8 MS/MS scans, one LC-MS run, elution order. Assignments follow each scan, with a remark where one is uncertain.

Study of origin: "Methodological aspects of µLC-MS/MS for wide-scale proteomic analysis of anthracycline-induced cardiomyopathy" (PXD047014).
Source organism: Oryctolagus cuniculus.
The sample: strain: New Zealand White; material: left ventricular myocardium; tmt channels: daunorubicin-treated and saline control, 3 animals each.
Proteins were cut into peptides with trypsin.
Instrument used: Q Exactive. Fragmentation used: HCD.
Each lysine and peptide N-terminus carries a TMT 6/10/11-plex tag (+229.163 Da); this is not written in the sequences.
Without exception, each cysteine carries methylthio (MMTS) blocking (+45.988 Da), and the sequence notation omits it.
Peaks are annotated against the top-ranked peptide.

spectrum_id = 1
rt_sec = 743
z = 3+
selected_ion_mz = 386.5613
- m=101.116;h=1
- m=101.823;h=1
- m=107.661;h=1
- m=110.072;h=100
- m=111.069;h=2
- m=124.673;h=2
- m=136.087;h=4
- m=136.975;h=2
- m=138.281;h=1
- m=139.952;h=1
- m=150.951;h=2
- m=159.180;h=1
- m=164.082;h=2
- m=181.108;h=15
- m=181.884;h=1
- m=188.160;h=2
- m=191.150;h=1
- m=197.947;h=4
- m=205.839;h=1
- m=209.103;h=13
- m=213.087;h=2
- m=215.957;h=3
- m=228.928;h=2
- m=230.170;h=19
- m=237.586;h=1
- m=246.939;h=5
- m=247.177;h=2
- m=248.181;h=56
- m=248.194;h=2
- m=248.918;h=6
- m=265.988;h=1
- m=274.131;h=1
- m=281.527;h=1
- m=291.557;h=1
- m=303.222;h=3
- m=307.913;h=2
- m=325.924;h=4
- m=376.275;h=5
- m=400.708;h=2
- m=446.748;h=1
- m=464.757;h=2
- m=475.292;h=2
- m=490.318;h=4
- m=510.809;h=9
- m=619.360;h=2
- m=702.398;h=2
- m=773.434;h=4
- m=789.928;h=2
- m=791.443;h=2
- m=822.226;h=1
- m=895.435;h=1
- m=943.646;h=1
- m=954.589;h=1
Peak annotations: no assignments
Suggested sequence: none found

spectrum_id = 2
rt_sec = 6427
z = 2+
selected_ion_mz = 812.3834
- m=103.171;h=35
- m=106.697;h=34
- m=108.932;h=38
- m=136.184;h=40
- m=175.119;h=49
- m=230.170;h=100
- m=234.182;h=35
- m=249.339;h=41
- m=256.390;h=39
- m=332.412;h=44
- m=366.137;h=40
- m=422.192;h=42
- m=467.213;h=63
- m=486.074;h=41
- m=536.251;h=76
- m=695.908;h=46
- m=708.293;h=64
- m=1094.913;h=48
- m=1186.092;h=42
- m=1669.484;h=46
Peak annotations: no assignments
Suggested sequence: no peptide assigned

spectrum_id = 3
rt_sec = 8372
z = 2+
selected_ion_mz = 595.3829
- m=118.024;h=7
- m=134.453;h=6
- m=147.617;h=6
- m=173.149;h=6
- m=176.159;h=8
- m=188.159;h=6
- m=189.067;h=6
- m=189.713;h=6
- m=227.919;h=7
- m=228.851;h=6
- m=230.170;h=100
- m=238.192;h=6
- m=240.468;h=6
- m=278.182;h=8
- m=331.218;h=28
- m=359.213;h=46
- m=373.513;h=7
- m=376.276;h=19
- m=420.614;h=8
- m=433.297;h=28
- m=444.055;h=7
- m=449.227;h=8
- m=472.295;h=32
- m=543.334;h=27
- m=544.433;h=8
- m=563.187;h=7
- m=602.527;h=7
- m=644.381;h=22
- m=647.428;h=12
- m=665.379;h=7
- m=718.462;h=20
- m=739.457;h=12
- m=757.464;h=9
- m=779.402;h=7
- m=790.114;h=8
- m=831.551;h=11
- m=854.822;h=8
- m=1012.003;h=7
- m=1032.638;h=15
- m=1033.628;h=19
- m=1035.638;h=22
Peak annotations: y(1) +K (376.276), y(2) +G (433.297), y(4) +TL (647.428), y(5) +A (718.462), y(6) +L (831.551), b(1) +E (359.213), b(2) +L (472.295), b(3) +A (543.334), b(4) +T (644.381), b(5) +L (757.464), b(5)-H2O (739.457), a(1) (331.218), cleaved tag (230.170)
Suggested sequence: ELATLGK
How sure: probable, 90%
Molecular formula: C48[13C]8H98N10[15N]2O15 | Explained intensity: 61% | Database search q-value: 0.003 | Order taken from the database: none

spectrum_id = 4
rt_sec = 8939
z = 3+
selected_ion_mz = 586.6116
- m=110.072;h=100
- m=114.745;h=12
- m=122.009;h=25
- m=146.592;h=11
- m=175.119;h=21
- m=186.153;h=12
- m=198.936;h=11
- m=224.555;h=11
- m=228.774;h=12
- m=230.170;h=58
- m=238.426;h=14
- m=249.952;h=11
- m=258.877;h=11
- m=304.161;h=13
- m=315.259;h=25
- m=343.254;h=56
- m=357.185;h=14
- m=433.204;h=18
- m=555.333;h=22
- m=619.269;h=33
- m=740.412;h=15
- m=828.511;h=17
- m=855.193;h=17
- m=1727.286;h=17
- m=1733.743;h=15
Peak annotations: y(1) +R (175.119), y(2) +E (304.161), y(3) +E (433.204), y(5) +AD (619.269), b(1) +I (343.254), b(3) +PD (555.333), b(6) +AGG (740.412), a(1) (315.259), imm(H) (110.072), cleaved tag (230.170)
Suggested sequence: IPDAGGCLHADEER
How sure: secure, 98%
Molecular formula: C69[13C]4H117N20[15N]O25S2 | Explained intensity: 63% | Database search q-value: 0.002 | Order taken from the database: P2-D3, A4-G6, C7-H9, A10-D11

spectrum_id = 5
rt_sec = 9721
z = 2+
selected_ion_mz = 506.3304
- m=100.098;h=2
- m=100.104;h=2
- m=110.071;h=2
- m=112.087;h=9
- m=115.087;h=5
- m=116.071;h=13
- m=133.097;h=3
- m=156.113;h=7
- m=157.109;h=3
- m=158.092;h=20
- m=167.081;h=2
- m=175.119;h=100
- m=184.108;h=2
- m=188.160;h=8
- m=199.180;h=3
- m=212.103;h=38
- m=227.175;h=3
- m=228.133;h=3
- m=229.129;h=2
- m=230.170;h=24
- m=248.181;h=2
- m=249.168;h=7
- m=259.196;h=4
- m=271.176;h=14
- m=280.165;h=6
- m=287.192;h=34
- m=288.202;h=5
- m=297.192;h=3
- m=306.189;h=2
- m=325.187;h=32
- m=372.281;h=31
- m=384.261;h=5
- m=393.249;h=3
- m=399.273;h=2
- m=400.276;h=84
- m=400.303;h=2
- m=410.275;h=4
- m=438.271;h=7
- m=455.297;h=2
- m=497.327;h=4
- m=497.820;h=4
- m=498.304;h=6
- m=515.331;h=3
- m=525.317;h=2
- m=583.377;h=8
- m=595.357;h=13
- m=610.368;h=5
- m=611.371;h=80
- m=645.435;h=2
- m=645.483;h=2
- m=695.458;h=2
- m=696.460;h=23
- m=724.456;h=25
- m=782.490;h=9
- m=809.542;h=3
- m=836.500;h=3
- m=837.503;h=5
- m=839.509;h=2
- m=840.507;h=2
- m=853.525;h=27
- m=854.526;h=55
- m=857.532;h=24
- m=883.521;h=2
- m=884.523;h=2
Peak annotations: y(1) +R (175.119), y(2) +L (288.202), y(4) +NL (515.331), b(1) +G (287.192), b(2) +I (400.276), b(3) +P (497.327), b(4) +N (611.371), b(5) +L (724.456), y(1)-H2O (157.109), y(1)-NH3 (158.092), y(2)-NH3 (271.176), y(3)-NH3 (384.261), y(4)-NH3 (498.304), y(5)-NH3 (595.357), a(1) (259.196), a(2) (372.281), a(4) (583.377), a(5) (696.460), precursor-NH3^2 (497.820), int(PN-CO) (184.108), int(LL-CO) (199.180), int(PN) (212.103), int(LL) (227.175), int(NL) (228.133), int(IPN) (325.187), int(IPNL) (438.271), imm(R-NH3) (112.087), cleaved tag (230.170)
Suggested sequence: GIPNLLR
How sure: probable, 85%
Molecular formula: C43[13C]4H83N12[15N]O11 | Explained intensity: 72% | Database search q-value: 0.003 | Order taken from the database: none

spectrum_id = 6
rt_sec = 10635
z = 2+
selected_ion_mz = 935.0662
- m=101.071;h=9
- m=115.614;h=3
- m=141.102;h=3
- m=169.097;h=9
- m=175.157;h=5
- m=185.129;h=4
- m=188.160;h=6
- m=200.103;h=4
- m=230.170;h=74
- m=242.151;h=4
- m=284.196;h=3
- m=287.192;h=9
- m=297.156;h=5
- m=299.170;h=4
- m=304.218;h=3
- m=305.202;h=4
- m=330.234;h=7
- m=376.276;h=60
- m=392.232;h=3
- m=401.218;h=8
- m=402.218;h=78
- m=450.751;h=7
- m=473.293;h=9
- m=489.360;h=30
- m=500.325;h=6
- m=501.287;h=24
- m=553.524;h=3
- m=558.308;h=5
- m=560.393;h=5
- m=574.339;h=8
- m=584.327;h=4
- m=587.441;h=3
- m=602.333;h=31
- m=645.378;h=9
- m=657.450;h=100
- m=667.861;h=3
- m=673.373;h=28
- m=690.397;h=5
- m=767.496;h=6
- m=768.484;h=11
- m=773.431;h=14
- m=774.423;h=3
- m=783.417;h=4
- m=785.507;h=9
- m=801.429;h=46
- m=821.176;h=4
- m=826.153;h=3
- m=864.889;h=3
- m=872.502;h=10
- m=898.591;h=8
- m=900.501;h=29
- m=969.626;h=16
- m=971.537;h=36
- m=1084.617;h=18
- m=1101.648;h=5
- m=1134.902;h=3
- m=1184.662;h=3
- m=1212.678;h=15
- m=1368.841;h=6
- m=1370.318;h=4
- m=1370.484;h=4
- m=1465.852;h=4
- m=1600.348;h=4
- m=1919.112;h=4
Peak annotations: no assignments
Suggested sequence: unidentified

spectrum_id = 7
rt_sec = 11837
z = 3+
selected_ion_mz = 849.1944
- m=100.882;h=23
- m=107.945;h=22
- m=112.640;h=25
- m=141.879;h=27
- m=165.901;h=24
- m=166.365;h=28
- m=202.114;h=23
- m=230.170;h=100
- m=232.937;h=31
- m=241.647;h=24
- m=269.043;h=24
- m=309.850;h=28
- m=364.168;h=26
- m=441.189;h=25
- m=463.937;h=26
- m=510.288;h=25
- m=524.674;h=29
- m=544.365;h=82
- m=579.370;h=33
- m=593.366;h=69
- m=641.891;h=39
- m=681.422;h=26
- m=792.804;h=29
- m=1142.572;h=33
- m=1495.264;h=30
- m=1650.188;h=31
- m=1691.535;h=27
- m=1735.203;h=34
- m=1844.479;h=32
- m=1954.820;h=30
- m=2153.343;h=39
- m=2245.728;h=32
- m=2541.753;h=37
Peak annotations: no assignments
Suggested sequence: unknown

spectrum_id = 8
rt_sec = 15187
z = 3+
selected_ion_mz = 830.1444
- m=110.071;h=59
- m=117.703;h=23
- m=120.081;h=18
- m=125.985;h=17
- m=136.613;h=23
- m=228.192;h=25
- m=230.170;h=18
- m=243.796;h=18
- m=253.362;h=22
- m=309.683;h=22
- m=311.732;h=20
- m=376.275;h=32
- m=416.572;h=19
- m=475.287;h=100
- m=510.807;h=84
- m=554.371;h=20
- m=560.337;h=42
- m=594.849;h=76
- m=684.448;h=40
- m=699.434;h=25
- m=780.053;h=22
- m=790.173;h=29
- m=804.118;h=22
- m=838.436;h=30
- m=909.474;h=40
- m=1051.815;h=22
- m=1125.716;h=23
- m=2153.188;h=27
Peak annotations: y(1) +K (376.275), y(5) (838.436), y(6) +A (909.474), b(4) (684.448), b(6)^2 +HQ (475.287), b(7)^2 +A (510.807), b(8)^2 +V (560.337), b(9)-H2O^2 (594.849), imm(H) (110.071), imm(F) (120.081), cleaved tag (230.170)
Suggested sequence: LLVEHQAVSFLLAEMAMK
How sure: probable, 90%
Molecular formula: C108[13C]8H192N24[15N]2O29S2 | Explained intensity: 59% | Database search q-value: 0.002 | Order taken from the database: L1-E4, H5-Q6, S9-L12, E14-M17